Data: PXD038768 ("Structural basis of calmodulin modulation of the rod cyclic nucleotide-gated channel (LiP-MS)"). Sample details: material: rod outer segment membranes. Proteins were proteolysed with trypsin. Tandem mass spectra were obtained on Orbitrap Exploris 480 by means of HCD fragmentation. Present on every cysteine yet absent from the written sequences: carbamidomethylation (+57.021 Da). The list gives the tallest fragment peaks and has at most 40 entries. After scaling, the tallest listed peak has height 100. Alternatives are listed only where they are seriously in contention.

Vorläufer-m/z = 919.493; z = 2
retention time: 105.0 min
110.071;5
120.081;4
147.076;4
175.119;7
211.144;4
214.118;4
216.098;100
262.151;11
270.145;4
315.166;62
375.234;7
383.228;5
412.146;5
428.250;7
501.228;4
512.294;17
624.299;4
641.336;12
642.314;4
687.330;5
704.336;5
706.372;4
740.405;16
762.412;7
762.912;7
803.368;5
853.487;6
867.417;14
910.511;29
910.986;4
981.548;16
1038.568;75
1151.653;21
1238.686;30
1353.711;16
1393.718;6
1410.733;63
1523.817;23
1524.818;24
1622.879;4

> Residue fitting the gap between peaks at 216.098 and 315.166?
A residue mass of 99.068, that of valine (V), matches the observed gap of 99.068.

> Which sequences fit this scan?
TNVLGDSLGAGIVEHLSR (prob. 0.99)

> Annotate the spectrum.
y1 +R	175.119
y2 +S	262.151
y3 +L	375.234
y4 +H	512.294
y5 +E	641.336
y6 +V	740.405
y7 +I	853.487
y8 +G	910.511
y9 +A	981.548
y10 +G	1038.568
y11 +L	1151.653
y12 +S	1238.686
y13 +D	1353.711
y14 +G	1410.733
y15 +L	1523.817
y15++	762.412
y16 +V	1622.879
b2 +TN	216.098
b3 +V	315.166
b4 +L	428.250
b7 +GDS	687.330
y14-NH3	1393.718
prec-NH3++	910.986
NV internal	214.118
H immonium	110.071
y15++ M+1	762.912
y15 M+1	1524.818

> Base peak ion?
m/z 216.098 = b2; the first 2 residues (TN), charge 1+.

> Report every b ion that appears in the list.
b2, b3, b4 and b7.

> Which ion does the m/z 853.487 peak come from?
m/z 853.487 corresponds to y7, i.e. the last 7 residues (IVEHLSR), charge 1+.

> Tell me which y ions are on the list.
y1, y2, y3, y4, y5, y6, y7, y8, y9, y10, y11, y12, y13, y14, y15 and y16.